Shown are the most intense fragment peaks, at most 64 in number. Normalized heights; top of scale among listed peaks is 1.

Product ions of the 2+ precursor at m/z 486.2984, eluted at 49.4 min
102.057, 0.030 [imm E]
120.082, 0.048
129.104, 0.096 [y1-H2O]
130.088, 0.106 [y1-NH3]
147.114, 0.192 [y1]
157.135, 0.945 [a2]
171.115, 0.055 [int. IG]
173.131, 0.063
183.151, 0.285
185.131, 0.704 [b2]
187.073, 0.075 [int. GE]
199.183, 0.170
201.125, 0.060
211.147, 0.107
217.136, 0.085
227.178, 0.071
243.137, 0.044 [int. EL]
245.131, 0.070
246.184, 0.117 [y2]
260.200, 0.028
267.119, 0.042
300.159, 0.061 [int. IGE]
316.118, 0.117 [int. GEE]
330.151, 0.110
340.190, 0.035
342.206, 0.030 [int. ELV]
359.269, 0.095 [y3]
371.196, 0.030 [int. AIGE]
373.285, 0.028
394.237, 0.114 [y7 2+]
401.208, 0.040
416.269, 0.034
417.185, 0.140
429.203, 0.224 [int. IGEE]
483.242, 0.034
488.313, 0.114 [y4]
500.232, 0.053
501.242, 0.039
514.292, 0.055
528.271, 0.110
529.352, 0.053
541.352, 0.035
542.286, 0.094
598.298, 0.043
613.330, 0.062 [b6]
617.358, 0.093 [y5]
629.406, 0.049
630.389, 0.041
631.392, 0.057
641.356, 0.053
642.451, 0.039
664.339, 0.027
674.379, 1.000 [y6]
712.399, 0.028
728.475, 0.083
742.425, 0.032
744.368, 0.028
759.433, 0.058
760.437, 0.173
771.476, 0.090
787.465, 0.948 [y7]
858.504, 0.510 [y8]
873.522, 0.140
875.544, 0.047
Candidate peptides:
- LAIGEELVK - high
Modifications: none | Theoretical neutral mass: 970.5699 Da | Explained intensity: 67% | Cleavages seen: 8 of 8 | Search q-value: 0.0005 | Specificity: one end was not made by the enzyme | Order not shown by the fragments: none

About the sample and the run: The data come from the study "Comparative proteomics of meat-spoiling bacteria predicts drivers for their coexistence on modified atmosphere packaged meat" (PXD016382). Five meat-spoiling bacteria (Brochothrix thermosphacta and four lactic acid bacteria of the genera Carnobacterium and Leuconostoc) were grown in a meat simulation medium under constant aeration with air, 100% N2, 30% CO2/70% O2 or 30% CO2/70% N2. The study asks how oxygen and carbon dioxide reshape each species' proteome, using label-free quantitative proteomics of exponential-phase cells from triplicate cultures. The digest was prepared with trypsin. Mass spectrometer: Q Exactive HF-X. Fragmentation method: HCD.